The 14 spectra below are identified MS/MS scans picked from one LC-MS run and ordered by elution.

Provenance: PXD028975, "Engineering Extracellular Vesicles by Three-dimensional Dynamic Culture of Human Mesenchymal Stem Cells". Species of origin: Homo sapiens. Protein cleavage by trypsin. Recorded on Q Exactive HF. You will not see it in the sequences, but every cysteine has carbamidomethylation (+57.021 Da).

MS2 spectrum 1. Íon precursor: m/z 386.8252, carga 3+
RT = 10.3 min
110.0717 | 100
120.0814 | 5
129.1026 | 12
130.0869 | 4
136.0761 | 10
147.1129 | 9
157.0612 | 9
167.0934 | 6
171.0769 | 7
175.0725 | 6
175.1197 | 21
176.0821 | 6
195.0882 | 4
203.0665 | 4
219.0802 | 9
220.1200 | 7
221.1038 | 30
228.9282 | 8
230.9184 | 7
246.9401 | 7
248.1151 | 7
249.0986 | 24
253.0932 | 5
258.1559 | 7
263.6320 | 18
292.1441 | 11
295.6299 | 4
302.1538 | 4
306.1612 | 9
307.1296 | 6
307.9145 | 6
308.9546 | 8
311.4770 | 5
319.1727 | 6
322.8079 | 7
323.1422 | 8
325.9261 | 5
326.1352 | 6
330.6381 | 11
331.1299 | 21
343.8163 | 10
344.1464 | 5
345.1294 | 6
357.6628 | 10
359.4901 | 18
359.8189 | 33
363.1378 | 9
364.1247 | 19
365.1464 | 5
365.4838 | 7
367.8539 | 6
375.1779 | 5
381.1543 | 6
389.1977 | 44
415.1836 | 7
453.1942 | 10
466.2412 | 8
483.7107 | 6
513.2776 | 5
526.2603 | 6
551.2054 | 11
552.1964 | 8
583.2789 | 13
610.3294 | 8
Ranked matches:
* QHDMGHM(ox)MR - 0.90
* QHDMGHMM(ox)R - 0.10
Too few site-determining ions to place the modification firmly.
Explained peaks for the leading candidate: 175.1197: y1 | 306.1612: y2 | 453.1942: y3 | 295.6299: y4^2 | 381.1543: b3 | 389.1977: y3-CH4SO | 526.2603: y4-CH4SO | 263.6320: y4-CH4SO^2 | 583.2789: y5-CH4SO | 248.1151: b2-H2O | 249.0986: b2-NH3 | 363.1378: b3-H2O | 364.1247: b3-NH3 | 551.2054: b5-H2O | 552.1964: b5-NH3 | 345.1294: b6-NH3^2 | 110.0717: H immonium

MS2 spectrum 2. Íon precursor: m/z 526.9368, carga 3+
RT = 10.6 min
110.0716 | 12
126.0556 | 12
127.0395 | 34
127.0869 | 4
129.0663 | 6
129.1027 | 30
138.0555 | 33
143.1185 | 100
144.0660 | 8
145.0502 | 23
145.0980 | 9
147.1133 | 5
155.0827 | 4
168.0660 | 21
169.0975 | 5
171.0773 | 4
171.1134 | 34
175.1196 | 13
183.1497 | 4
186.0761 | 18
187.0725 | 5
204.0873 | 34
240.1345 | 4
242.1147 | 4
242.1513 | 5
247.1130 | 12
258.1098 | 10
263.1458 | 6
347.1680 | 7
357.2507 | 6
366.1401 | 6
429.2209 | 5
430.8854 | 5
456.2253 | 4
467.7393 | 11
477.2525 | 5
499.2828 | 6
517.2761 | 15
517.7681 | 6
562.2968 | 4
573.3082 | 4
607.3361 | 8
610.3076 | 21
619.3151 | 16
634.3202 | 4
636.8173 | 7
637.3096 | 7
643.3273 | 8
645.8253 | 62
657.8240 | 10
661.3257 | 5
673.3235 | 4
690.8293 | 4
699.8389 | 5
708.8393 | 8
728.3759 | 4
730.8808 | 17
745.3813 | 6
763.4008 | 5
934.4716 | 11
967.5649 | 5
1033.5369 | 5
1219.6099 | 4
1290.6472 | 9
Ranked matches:
* GPLPNHFNGRAEGGR - 0.85
Explained peaks: 175.1196: y1 | 155.0827: b2 | 763.4008: b7 | 934.4716: b9 | 467.7393: b9^2 | 1290.6472: b12 | 645.8253: b12^2 | 745.3813: b7-H2O | 636.8173: b12-H2O^2 | 637.3096: b12-NH3^2 | 127.0869: a2 | 110.0716: H immonium

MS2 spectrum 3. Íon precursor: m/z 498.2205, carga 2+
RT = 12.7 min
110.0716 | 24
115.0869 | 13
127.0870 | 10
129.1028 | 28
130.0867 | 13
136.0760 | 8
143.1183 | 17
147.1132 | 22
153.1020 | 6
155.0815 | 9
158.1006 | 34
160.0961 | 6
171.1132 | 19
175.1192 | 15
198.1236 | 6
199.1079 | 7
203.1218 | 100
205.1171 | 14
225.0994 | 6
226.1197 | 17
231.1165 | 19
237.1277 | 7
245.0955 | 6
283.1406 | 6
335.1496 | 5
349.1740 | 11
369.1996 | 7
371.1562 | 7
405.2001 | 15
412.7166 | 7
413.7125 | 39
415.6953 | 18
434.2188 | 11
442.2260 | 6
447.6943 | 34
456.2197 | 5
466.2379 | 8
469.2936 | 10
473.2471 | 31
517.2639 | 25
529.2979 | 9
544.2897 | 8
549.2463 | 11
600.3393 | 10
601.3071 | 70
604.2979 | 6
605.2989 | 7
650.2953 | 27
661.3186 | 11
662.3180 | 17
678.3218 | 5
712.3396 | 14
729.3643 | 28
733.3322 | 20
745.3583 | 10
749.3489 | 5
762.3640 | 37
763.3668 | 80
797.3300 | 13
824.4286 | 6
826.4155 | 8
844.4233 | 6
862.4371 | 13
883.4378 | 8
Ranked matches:
* TPM(ox)TDVCR - 0.90
Explained peaks: 175.1192: y1 | 335.1496: y2 | 434.2188: y3 | 549.2463: y4 | 650.2953: y5 | 797.3300: y6 | 447.6943: y7^2 | 199.1079: b2 | 733.3322: y6-CH4SO | 415.6953: y7-CH4SO^2 | 171.1132: a2

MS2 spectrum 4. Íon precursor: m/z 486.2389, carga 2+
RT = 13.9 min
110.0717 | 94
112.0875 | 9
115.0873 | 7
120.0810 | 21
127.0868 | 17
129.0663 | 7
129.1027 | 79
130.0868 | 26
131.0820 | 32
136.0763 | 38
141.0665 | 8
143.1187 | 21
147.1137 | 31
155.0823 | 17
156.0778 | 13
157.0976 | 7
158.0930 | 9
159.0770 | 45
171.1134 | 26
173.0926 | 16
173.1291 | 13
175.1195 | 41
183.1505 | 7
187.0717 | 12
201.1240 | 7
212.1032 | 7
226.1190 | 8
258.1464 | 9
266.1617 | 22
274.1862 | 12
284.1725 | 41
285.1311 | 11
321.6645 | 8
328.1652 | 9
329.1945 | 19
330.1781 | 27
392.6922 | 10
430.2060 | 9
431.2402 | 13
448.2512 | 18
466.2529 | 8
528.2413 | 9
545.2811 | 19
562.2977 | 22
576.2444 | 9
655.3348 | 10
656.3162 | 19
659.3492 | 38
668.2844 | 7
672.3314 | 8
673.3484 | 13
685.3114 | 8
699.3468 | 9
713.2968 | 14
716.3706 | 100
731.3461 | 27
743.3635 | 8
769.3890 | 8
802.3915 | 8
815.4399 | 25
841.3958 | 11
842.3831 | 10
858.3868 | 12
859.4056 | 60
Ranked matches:
* IDYNHPGR - 0.98
Explained peaks: 175.1195: y1 | 329.1945: y3 | 466.2529: y4 | 743.3635: y6 | 858.3868: y7 | 158.0930: y1-NH3 | 201.1240: a2 | 110.0717: H immonium | 112.0875: R-NH3 immonium | 136.0763: Y immonium
Likely co-fragmented peptide: LGEQNFHK, 2+, precursor 486.75. Ions: 147.1137: y1 | 171.1134: b2 | 284.1725: y2 | 431.2402: y3 | 545.2811: y4 | 673.3484: y5 | 802.3915: y6 | 859.4056: y7

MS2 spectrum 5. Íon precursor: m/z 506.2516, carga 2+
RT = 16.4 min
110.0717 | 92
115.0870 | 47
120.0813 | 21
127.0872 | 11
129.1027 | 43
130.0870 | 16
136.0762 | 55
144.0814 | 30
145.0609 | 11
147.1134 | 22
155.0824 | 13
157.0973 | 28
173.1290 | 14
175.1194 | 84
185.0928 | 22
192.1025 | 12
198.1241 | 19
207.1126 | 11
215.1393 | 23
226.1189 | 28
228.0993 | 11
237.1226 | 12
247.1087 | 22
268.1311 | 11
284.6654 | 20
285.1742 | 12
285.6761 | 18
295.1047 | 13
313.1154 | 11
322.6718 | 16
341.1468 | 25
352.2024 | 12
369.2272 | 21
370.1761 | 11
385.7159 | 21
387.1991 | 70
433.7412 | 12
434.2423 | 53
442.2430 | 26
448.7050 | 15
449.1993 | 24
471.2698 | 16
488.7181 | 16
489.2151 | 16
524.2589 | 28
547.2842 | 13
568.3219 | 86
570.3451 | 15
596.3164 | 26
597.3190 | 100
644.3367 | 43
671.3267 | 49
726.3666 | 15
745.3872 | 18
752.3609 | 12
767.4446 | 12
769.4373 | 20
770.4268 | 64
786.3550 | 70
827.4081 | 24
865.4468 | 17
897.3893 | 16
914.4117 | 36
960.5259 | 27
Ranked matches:
* SPTEPMPPR - 0.99
Explained peaks: 175.1194: y1 | 369.2272: y3 | 597.3190: y5 | 726.3666: y6 | 827.4081: y7 | 185.0928: b2 | 352.2024: y3-NH3 | 268.1311: b3-H2O | 157.0973: a2

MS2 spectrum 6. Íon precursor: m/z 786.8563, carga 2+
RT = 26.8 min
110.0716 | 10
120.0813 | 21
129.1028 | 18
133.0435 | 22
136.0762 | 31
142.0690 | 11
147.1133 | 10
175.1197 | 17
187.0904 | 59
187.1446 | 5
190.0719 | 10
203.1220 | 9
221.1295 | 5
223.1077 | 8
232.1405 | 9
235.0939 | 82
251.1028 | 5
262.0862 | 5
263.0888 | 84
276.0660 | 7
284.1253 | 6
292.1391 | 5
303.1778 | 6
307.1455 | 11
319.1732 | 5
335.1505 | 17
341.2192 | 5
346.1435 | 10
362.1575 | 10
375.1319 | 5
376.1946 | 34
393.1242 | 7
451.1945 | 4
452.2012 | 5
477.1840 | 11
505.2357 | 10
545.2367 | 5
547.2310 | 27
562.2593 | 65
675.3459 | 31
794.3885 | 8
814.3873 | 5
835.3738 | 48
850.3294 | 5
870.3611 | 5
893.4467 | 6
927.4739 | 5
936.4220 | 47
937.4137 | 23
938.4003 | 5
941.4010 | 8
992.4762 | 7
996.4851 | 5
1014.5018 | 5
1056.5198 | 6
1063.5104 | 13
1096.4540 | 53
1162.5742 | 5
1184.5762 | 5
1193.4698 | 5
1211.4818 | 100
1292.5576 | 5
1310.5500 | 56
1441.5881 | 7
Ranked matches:
* YSCVATNEAGEMIK - 0.90
Explained peaks: 147.1133: y1 | 992.4762: y9 | 1063.5104: y10 | 1162.5742: y11 | 251.1028: b2 | 129.1028: y1-H2O | 393.1242: b3-H2O | 223.1077: a2 | 133.0435: C(cam) immonium | 136.0762: Y immonium

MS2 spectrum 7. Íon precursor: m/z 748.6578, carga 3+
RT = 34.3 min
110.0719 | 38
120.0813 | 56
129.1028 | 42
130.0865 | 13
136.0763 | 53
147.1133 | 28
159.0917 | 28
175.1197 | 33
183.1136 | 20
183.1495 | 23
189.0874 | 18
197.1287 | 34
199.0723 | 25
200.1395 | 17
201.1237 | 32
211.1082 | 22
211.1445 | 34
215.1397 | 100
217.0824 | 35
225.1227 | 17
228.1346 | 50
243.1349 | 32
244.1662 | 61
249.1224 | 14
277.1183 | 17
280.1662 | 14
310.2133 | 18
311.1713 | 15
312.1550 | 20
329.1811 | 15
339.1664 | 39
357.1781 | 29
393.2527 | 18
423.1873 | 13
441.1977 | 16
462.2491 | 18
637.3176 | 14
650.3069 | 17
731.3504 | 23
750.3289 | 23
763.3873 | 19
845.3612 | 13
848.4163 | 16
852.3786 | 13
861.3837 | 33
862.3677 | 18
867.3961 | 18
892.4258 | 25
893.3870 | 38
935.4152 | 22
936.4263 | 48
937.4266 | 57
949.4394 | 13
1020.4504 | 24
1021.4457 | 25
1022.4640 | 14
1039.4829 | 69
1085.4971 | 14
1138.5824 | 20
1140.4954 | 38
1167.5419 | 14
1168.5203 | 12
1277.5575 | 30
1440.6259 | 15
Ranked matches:
* ELSEPTM(ox)YHTGDFEEWTR - 0.90
Explained peaks: 175.1197: y1 | 462.2491: y3 | 867.3961: y6 | 1140.4954: y9 | 1277.5575: y10 | 1440.6259: y11 | 893.3870: y14^2 | 243.1349: b2 | 1021.4457: y8-H2O | 861.3837: y14-CH4SO^2 | 225.1227: b2-H2O | 312.1550: b3-H2O | 441.1977: b4-H2O | 215.1397: a2 | 110.0719: H immonium | 120.0813: F immonium | 136.0763: Y immonium | 159.0917: W immonium

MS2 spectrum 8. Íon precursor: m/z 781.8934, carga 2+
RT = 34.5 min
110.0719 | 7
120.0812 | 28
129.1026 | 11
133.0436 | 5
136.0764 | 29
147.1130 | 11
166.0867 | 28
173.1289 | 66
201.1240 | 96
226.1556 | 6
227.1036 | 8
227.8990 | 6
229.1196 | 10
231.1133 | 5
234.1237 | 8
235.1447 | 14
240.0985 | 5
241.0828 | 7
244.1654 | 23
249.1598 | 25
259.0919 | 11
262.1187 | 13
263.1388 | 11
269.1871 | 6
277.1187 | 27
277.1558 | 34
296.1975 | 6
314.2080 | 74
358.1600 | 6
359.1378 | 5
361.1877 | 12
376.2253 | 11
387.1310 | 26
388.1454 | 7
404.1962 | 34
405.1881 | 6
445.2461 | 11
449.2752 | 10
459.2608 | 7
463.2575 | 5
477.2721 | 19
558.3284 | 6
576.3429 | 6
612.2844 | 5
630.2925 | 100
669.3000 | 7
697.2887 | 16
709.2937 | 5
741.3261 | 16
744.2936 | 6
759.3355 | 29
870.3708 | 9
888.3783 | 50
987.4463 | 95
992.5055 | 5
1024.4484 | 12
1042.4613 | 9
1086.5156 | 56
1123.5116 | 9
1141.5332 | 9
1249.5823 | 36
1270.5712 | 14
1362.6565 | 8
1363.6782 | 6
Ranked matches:
* SILYVVEEPECPK - 0.99
Explained peaks: 147.1130: y1 | 244.1654: y2 | 404.1962: y3 | 630.2925: y5 | 759.3355: y6 | 888.3783: y7 | 987.4463: y8 | 1086.5156: y9 | 1249.5823: y10 | 1362.6565: y11 | 201.1240: b2 | 314.2080: b3 | 477.2721: b4 | 576.3429: b5 | 129.1026: y1-H2O | 226.1556: y2-H2O | 612.2844: y5-H2O | 741.3261: y6-H2O | 870.3708: y7-H2O | 296.1975: b3-H2O | 459.2608: b4-H2O | 558.3284: b5-H2O | 173.1289: a2 | 449.2752: a4 | 227.1036: int. EP | 229.1196: int. VE | 235.1447: int. YV-CO | 241.0828: int. EE-H2O | 249.1598: int. LY-CO | 259.0919: int. EE | 263.1388: int. YV | 277.1558: int. LY | 358.1600: int. VEE | 376.2253: int. LYV | 387.1310: int. PEC | 133.0436: C(cam) immonium | 136.0764: Y immonium

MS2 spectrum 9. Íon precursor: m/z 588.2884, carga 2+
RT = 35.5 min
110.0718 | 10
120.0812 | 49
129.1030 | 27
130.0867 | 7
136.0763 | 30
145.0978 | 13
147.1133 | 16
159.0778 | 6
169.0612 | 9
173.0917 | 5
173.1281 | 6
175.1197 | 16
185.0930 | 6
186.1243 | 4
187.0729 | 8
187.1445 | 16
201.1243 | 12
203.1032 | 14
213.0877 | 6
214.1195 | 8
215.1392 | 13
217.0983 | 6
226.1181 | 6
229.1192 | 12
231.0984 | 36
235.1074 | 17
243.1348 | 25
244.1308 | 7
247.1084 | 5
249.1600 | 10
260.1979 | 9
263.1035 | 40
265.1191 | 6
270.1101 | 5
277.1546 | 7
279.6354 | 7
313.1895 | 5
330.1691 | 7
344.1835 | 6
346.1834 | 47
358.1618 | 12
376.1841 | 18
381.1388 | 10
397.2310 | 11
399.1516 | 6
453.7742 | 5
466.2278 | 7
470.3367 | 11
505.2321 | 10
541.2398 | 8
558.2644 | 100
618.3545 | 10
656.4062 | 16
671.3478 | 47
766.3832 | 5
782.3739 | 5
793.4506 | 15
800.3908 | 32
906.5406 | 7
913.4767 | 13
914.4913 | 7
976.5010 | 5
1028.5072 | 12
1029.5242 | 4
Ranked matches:
* FDLELPDGNR - 0.99
Explained peaks: 175.1197: y1 | 346.1834: y3 | 558.2644: y5 | 279.6354: y5^2 | 671.3478: y6 | 800.3908: y7 | 913.4767: y8 | 1028.5072: y9 | 263.1035: b2 | 376.1841: b3 | 505.2321: b4 | 541.2398: y5-NH3 | 782.3739: y7-H2O | 235.1074: a2 | 185.0930: int. PD-CO | 201.1243: int. DL-CO | 213.0877: int. PD | 215.1392: int. LE-CO | 229.1192: int. DL | 243.1348: int. LE | 270.1101: int. PDG | 358.1618: int. DLE | 120.0812: F immonium

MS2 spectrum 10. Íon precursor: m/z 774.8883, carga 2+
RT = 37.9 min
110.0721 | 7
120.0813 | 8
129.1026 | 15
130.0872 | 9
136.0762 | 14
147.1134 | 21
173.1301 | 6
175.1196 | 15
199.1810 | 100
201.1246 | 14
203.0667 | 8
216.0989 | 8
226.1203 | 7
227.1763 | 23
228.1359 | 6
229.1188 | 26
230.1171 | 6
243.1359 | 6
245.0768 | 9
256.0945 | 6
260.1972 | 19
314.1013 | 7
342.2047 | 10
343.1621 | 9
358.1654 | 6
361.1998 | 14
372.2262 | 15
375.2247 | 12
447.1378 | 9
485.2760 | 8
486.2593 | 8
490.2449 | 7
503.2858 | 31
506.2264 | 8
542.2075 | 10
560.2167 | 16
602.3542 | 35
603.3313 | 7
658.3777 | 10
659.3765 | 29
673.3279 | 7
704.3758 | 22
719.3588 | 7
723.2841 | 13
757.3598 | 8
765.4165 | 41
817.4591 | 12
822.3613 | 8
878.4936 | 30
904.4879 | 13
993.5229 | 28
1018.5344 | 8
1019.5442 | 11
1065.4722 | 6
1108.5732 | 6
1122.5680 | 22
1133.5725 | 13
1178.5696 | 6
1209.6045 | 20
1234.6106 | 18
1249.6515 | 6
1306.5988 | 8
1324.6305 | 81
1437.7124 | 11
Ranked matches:
* VSQTDNSITLEWR - 0.90
Explained peaks: 175.1196: y1 | 361.1998: y2 | 490.2449: y3 | 603.3313: y4 | 704.3758: y5 | 817.4591: y6 | 904.4879: y7 | 1018.5344: y8 | 1133.5725: y9 | 1234.6106: y10 | 673.3279: y11-NH3^2

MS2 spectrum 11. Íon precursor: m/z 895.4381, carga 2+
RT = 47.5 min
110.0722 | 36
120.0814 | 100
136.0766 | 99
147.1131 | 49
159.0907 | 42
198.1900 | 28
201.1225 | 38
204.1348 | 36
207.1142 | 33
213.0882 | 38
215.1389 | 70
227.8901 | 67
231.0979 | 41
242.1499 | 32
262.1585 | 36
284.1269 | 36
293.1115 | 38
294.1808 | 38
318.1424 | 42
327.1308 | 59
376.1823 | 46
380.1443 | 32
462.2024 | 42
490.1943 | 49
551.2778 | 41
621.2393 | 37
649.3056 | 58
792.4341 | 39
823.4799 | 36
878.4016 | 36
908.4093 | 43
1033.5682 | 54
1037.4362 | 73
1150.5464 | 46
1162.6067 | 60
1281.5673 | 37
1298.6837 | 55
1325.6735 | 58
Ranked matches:
* FSTEYELQQLEQFK - 0.99
Explained peaks: 147.1131: y1 | 294.1808: y2 | 551.2778: y4 | 792.4341: y6 | 1033.5682: y8 | 1162.6067: y9 | 1325.6735: y10 | 318.1424: b3-H2O | 207.1142: a2 | 120.0814: F immonium | 136.0766: Y immonium

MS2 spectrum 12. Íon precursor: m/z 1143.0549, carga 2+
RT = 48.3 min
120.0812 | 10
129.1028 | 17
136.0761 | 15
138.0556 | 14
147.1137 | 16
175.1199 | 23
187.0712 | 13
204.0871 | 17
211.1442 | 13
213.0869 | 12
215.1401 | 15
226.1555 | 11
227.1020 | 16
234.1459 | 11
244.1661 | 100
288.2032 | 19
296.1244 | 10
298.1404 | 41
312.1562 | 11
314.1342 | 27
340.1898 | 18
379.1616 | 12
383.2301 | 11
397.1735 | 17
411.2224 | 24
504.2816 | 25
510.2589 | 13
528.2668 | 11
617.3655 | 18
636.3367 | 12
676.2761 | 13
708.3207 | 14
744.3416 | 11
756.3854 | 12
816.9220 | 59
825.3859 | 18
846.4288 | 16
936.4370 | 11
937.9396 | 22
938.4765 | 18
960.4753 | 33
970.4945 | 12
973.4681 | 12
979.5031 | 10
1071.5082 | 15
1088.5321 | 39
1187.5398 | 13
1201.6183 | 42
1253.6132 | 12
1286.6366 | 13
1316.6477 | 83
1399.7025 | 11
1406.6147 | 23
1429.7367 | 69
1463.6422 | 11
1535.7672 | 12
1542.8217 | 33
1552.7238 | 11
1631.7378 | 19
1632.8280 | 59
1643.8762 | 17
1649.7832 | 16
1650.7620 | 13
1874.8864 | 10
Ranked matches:
* IPEAPAGPPSDFGLFLSDDDPK - 0.90
Explained peaks: 147.1137: y1 | 244.1661: y2 | 676.2761: y6 | 936.4370: y8 | 1253.6132: y11 | 1552.7238: y14 | 1649.7832: y15 | 825.3859: y15^2 | 1874.8864: y18 | 937.9396: y18^2 | 973.4681: y19^2 | 211.1442: b2 | 340.1898: b3 | 411.2224: b4 | 636.3367: b7 | 129.1028: y1-H2O | 226.1555: y2-H2O | 1088.5321: y10-H2O | 1631.7378: y15-H2O | 383.2301: a4 | 298.1404: int. PEA | 397.1735: int. PPSD | 120.0812: F immonium
Likely co-fragmented peptide: EISPDTTLLDLQNNDISELR, 2+, precursor 1143.58. Ions: 175.1199: y1 | 288.2032: y2 | 504.2816: y4 | 617.3655: y5 | 744.3416: b7 | 846.4288: y7 | 960.4753: y8 | 1201.6183: y10 | 1316.6477: y11 | 1429.7367: y12 | 1542.8217: y13

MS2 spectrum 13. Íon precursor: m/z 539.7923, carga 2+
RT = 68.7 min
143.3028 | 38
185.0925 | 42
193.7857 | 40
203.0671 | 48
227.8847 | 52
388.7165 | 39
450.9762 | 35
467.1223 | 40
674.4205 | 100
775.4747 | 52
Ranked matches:
* DSTTLGKAGTK - 0.90
Explained peaks: 674.4205: y7 | 775.4747: y8 | 203.0671: b2

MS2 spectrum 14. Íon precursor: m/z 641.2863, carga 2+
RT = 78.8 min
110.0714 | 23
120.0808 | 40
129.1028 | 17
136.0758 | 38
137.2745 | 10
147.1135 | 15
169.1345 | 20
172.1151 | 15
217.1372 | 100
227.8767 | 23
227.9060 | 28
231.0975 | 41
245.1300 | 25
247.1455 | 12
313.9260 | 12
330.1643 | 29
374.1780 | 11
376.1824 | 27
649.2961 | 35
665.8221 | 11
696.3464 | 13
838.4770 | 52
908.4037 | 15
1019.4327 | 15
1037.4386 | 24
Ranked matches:
* LMEQASCWEK - 0.90
Explained peaks: 147.1135: y1 | 908.4037: y7 | 1037.4386: y8 | 245.1300: b2 | 374.1780: b3 | 129.1028: y1-H2O | 1019.4327: y8-H2O | 217.1372: a2